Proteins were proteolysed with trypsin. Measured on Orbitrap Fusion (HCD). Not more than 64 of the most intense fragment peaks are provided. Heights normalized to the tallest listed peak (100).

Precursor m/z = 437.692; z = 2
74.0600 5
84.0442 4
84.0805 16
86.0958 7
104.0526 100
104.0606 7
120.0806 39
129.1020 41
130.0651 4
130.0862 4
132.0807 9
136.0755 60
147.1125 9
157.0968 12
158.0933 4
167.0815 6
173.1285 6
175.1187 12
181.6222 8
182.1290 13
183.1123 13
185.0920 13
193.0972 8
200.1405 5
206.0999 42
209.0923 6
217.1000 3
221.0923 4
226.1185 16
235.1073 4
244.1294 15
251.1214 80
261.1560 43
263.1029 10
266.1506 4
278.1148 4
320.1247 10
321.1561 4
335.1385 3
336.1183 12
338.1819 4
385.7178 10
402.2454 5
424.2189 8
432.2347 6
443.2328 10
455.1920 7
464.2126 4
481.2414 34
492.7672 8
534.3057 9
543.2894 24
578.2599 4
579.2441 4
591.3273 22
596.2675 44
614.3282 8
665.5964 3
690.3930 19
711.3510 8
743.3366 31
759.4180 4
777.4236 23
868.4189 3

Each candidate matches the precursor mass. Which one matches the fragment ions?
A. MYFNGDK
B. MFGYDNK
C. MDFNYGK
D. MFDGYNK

D: MFDGYNK.

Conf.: 99%
Fragment matches:
* 84.0805 = imm K-NH3
* 104.0526 = imm M
* 120.0806 = imm F
* 129.1020 = y1-H2O
* 130.0862 = y1-NH3
* 136.0755 = imm Y
* 147.1125 = y1
* 193.0972 = internal GY-CO
* 221.0923 = internal GY
* 235.1073 = internal FD-CO
* 244.1294 = y2-NH3
* 251.1214 = a2
* 261.1560 = y2
* 263.1029 = internal FD
* 278.1148 = internal YN
* 320.1247 = internal FDG
* 336.1183 = internal DGY
* 424.2189 = y3
* 464.2126 = y4-NH3
* 481.2414 = y4
* 578.2599 = y5-H2O
* 579.2441 = y5-NH3
* 596.2675 = y5
* 743.3366 = y6